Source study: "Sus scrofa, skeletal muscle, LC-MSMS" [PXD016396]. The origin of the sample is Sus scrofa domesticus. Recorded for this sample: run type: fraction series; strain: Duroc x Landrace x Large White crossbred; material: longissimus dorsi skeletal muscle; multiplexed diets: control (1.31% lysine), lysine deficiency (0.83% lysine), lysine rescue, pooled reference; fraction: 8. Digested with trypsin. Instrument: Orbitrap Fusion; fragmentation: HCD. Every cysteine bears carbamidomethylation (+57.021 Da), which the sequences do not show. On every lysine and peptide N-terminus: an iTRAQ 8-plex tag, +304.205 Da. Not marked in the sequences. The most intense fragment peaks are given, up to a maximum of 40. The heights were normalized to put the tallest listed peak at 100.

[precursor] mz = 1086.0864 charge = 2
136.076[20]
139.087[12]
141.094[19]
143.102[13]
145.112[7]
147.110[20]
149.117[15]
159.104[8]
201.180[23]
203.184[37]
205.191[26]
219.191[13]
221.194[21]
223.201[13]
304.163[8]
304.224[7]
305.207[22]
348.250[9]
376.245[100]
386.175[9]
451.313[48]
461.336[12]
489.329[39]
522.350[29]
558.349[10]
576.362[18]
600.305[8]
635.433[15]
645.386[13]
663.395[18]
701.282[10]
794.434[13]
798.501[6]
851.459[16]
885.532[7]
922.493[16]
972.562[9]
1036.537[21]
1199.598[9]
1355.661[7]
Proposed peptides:
1. ALSSMGANYSSYLAK [high]
Modified residues: only the fixed ones
Formula: C82[13C]14H155N23[15N]2O29S
Calculated mass: 2170.1554 Da
Matched intensity: 60%
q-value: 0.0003
From protein: Troponin T, fast skeletal muscle (TNNT3, Q75NG9)
Taxon: Sus scrofa
Annotation:
Y immonium: 136.076
a1: 348.250
b1: 376.245
y1: 451.313
a2: 461.336
b2: 489.329
y2: 522.350
b3-H2O: 558.349
b3: 576.362
y3: 635.433
b4-H2O: 645.386
b4: 663.395
b5: 794.434
y4: 798.501
b6: 851.459
y5: 885.532
b7: 922.493
y6: 972.562
b8: 1036.537
b9: 1199.598
b11-H2O: 1355.661